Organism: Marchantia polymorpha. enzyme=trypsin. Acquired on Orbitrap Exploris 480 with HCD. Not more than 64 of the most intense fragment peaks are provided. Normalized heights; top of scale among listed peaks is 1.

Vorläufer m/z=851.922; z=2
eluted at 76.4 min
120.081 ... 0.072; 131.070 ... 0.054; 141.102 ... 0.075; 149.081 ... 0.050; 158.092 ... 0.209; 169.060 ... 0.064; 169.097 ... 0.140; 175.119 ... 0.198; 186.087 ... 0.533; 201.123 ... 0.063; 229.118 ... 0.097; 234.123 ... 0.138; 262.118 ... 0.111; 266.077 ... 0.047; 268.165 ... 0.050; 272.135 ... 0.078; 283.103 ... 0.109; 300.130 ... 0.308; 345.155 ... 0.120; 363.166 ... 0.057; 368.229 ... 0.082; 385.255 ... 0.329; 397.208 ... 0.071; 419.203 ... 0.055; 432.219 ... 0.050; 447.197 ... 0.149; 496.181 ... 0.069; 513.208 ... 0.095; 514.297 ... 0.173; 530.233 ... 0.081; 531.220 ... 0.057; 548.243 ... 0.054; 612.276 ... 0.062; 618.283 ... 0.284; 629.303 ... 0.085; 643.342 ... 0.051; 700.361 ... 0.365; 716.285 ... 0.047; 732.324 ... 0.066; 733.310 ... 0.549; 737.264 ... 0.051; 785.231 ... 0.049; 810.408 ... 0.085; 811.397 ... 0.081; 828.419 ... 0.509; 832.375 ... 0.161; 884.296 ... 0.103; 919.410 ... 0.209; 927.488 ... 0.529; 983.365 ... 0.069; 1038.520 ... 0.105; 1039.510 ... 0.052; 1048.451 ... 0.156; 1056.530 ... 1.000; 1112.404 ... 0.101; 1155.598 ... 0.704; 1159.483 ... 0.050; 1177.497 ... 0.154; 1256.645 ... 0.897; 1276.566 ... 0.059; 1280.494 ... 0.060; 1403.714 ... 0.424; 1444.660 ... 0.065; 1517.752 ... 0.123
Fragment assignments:
ion	m/z
imm. F	120.081
a2	158.092
b2-NH3	169.060
y1	175.119
b2	186.087
int. TV	201.123
int. VE	229.118
int. NF-CO	234.123
int. NF	262.118
a3	272.135
b3-NH3	283.103
b3	300.130
int. NFT-H2O	345.155
int. NFT	363.166
y3-NH3	368.229
y3	385.255
a4	419.203
b4	447.197
y4	514.297
b5-H2O	530.233
b5-NH3	531.220
b5	548.243
b6-H2O	629.303
y5	643.342
y6	700.361
y7-H2O	810.408
y7-NH3	811.397
y7	828.419
y8	927.488
y9-H2O	1038.520
y9-NH3	1039.510
y9	1056.530
y10	1155.598
y11	1256.645
y12	1403.714
y13	1517.752
Putative peptide: NANFTVEVQGEEPLR
Chance of being right: 0.99
Alternatives: none
Molecular formula: C73H115N21O26 | Share of listed intensity explained: 73% | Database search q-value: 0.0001 | From protein: Methylcrotonoyl-CoA carboxylase subunit alpha, mitochondrial (AXG93_3437s1140, A0A176W0T2) | Protein positions: 623-637 | Organism: Marchantia polymorpha | Measured neutral mass: 1701.829 Da | Residues the ladder does not order: N1-A2, P13-L14
Looks chimeric with: VDDDEYM(+15.99)VEPAVEESVNGEQER [z=3] - y3 432.219, y5 618.283, y6 732.324, b6 737.264, b7 884.296, b8 983.365, b9 1112.404, b11 1280.494